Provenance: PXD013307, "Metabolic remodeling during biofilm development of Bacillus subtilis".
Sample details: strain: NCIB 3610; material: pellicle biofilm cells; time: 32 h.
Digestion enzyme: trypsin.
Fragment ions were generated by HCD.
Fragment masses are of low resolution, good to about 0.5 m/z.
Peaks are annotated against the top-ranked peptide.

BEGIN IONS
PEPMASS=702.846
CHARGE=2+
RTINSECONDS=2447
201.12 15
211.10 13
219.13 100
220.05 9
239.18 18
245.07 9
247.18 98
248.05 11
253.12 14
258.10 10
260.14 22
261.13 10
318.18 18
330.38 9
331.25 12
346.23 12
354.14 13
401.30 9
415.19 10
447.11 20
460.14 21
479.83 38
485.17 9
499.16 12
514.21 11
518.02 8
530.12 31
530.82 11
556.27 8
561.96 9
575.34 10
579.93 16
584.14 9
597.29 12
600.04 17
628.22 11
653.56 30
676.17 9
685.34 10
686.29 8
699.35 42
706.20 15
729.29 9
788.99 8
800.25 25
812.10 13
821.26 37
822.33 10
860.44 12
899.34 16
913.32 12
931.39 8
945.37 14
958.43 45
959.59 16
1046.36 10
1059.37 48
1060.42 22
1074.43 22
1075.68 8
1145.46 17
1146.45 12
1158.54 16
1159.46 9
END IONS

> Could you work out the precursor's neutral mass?
Neutral mass = 2 × (m/z − 1.00728) = 1403.677 Da.

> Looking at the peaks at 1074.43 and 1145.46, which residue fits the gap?
Observed 71.03, residue mass 71.04, matched to alanine (A).

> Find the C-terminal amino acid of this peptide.
Lysine (K)

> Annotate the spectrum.
260.14,y2 +IK
331.25,y3 +A
460.14,y4 +E
575.34,y5 +D
706.20,y6 +M
821.26,y7 +D
958.43,y8 +H
479.83,y8++
1059.37,y9 +T
530.12,y9++
1158.54,y10 +V
579.93,y10++
653.56,y11++ +F
247.18,b2 +VF
346.23,b3 +V
447.11,b4 +T
584.14,b5 +H
699.35,b6 +D
945.37,b8 +MD
1074.43,b9 +E
1145.46,b10 +A
219.13,a2
318.18,a3
556.27,a5
822.33,y7 isotope
959.59,y8 isotope
1060.42,y9 isotope
1146.45,b10 isotope
1159.46,y10 isotope

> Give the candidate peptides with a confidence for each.
VFVTHDMDEAIK
ID confidence: 0.99

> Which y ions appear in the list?
y2, y3, y4, y5, y6, y7, y8, y9, y10 and y11.